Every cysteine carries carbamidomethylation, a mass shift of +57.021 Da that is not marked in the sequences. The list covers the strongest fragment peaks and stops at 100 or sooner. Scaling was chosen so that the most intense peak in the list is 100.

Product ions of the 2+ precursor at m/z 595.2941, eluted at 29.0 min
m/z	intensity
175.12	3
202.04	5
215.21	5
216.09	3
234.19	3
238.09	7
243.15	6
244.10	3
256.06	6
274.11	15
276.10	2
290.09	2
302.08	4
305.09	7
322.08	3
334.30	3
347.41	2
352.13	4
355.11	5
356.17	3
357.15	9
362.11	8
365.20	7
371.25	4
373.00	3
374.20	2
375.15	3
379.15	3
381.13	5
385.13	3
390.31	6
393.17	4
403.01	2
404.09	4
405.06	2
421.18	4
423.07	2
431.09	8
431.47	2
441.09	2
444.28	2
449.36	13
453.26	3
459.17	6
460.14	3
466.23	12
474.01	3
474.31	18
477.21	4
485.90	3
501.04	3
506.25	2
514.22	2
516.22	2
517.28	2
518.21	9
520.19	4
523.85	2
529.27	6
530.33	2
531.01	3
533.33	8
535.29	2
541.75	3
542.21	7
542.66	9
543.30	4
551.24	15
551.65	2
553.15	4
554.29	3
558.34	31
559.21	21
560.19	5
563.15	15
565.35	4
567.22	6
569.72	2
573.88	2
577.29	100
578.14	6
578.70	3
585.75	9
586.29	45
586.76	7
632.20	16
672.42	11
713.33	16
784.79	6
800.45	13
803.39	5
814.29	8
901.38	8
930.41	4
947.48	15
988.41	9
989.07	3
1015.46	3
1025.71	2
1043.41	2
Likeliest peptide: LEM(ox)QNPGGSLK (99%)
Chemical formula: C49H84N14O18S | Calculated mass: 1188.5809 Da | Explained intensity: 25% | Bonds covered: 5 of 10 | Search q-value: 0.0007 | Species: Prymnesium parvum | Measured neutral mass: 1188.574 Da
Annotated peaks:
ion	m/z
y6	558.34
y7	672.42
y8	800.45
y9	947.48
y9^2	474.31
b4	518.21
b5	632.20
b10	1043.41
y5-NH3	444.28
a2	215.21
a3	362.11
prec-H2O^2	586.29

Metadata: Source species: Prymnesium parvum. Sample details: strain: 12B1; material: lyophilized cell pellet; extract: tryptic peptides (urea/SDS lysate). enzyme=trypsin. The peptide ions were fragmented by CID; the mass spectrometer was Orbitrap Fusion. The fragment scans are low resolution (about ±0.5 m/z).